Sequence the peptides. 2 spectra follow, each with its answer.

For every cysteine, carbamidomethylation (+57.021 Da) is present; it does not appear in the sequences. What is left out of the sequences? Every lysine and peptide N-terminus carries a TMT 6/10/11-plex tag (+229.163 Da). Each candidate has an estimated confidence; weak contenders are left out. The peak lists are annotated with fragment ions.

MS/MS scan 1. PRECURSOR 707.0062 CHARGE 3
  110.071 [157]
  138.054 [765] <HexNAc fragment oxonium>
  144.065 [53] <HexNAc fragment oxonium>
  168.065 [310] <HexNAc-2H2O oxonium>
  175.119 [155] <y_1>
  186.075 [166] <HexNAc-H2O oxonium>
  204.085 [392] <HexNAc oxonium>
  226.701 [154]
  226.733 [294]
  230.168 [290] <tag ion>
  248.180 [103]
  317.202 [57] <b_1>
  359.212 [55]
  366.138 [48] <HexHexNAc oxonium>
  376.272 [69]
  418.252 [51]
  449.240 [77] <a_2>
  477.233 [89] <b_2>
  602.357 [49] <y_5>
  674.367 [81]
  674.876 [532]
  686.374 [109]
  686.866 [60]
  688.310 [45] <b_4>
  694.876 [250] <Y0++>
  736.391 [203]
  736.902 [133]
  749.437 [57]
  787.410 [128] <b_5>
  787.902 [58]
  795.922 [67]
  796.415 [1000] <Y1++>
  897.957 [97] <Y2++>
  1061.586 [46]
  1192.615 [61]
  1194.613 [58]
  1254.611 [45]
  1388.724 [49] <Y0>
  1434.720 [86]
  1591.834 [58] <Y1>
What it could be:
* SCPN[Glycan:HexNAc2Hex2]VTNIVR, fairly confident, 90%
Mods: an N-glycan of composition HexNAc2Hex2 on N4
Observed mass: 2117.997 Da

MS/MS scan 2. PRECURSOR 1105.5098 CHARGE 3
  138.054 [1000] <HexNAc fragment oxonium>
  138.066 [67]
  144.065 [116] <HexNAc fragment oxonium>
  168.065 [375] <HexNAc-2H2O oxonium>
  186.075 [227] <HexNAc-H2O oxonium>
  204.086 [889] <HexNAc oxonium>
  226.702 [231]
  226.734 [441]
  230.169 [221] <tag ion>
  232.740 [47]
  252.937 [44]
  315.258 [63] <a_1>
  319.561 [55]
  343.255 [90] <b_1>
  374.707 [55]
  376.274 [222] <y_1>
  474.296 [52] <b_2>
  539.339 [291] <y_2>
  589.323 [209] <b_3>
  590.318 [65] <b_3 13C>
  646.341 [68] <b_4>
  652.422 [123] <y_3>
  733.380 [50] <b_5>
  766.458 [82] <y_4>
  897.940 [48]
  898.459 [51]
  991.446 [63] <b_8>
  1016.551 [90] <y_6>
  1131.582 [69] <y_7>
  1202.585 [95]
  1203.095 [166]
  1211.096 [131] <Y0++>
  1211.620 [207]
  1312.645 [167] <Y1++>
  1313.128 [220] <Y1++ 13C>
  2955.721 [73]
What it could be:
* IMDGSN[Glycan:HexNAc2Hex3]GSIADDSYNLYK selected as M+1, fairly confident, 90%
Mods: an N-glycan of composition HexNAc2Hex3 on N6
Observed mass: 3313.508 Da (M+1 peak)

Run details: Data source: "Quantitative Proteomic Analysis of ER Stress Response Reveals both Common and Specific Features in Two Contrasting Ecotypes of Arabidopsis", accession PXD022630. This one is from Arabidopsis thaliana. Sample conditions: material: whole seedlings. The peptides result from digestion with trypsin. Note that the data were acquired on Q Exactive with HCD fragmentation.